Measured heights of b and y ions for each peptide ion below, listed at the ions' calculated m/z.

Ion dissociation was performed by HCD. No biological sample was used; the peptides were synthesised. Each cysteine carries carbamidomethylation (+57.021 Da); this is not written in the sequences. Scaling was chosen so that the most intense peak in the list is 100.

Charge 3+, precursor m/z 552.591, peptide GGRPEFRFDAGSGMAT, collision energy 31
120.066 43 y1
191.103 13 y2
271.151 5 b3
400.712 1 b7²⁺
474.246 1 b8²⁺
497.247 5 b5
531.759 13 b9²⁺
567.278 2 b10²⁺
595.789 3 b11²⁺
639.305 4 b12²⁺
667.815 75 b13²⁺
733.336 100 b14²⁺
768.854 44 b15²⁺

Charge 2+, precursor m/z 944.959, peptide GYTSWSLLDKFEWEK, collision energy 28
147.113 28 y1
221.092 27 b2
276.155 27 y2
322.140 27 b3
409.172 10 b4
462.235 47 y3
591.277 26 y4
595.251 6 b5
604.322 2 y9²⁺
647.838 8 y10²⁺
682.283 7 b6
714.346 3 b12²⁺
738.346 27 y5
740.877 36 y11²⁺
784.393 65 y12²⁺
795.367 7 b7
807.385 4 b13²⁺
834.917 84 y13²⁺
866.441 45 y6
871.907 6 b14²⁺
908.451 7 b8
916.449 9 y14²⁺
981.468 54 y7
1023.478 10 b9
1094.552 64 y8
1151.573 3 b10
1207.636 47 y9
1294.668 100 y10
1298.642 9 b11
1427.684 32 b12
1480.747 28 y11
1567.779 21 y12
1613.763 11 b13
1668.827 7 y13
1742.806 14 b14

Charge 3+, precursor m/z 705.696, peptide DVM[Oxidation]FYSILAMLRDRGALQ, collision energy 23
147.076 5 y1
215.103 31 b2
260.160 1 y2
362.138 40 b3
464.770 1 y8²⁺
509.206 10 b4
530.290 3 y9²⁺
544.320 1 y5
565.809 5 y10²⁺
622.351 6 y11²⁺
672.270 4 b5
678.893 10 y12²⁺
722.409 49 y13²⁺
759.302 1 b6
803.940 64 y14²⁺
877.475 100 y15²⁺
950.992 99 y16²⁺
985.005 2 b17²⁺

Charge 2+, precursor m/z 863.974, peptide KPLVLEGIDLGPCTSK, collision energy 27
147.113 25 y1
226.155 21 b2
339.239 31 b3
438.307 58 b4
551.392 44 b5
592.276 36 y5
649.297 66 y6
680.434 40 b6
762.381 65 y7
799.927 61 y15²⁺
850.540 28 b8
877.408 47 y8
965.567 61 b9
1047.514 81 y10
1078.651 37 b10
1135.672 34 b11
1176.557 66 y11
1289.641 100 y12
1388.709 44 y13
1501.793 23 y14
1598.846 32 y15

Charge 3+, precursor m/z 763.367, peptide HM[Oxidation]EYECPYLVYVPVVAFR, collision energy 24
175.119 2 y1
322.187 1 y2
344.711 19 y6²⁺
353.629 1 b5²⁺
393.224 2 y3
394.245 3 y7²⁺
414.144 1 b3
433.644 6 b6²⁺
482.170 10 b7²⁺
492.293 4 y4
563.702 31 b8²⁺
577.208 1 b4
591.361 3 y5
620.244 39 b9²⁺
669.778 38 b10²⁺
688.414 100 y6
706.250 5 b5
711.911 2 y12²⁺
751.310 11 b11²⁺
787.482 22 y7
800.844 2 b12²⁺
866.281 27 b6
950.546 54 y8
1002.500 2 y16²⁺
1049.614 26 y9
1126.397 22 b8
1162.698 8 y10
1239.481 18 b9
1325.762 1 y11
1338.549 12 b10
1501.613 4 b11
1600.681 2 b12

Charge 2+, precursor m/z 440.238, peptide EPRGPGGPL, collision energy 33
132.102 1 y1
227.103 2 b2
229.155 100 y2
286.176 8 y3
326.164 4 b7²⁺
343.198 1 y4
374.690 5 b8²⁺
375.716 3 y8²⁺
383.204 3 b3
440.225 3 b4
497.272 1 y6
537.278 1 b5
594.299 6 b6
651.321 94 b7
653.373 5 y7
748.374 1 b8
750.426 4 y8

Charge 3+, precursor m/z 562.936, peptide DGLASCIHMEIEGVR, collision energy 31
173.056 6 b2
175.119 5 y1
286.140 18 b3
331.209 6 y3
357.177 1 b4
460.251 5 y4
485.742 22 y8²⁺
542.284 6 y9²⁺
573.336 8 y5
622.300 16 y10²⁺
665.816 60 y11²⁺
701.334 100 y12²⁺
757.876 8 y13²⁺
786.387 1 y14²⁺
833.419 25 y7
970.477 29 y8
1083.562 5 y9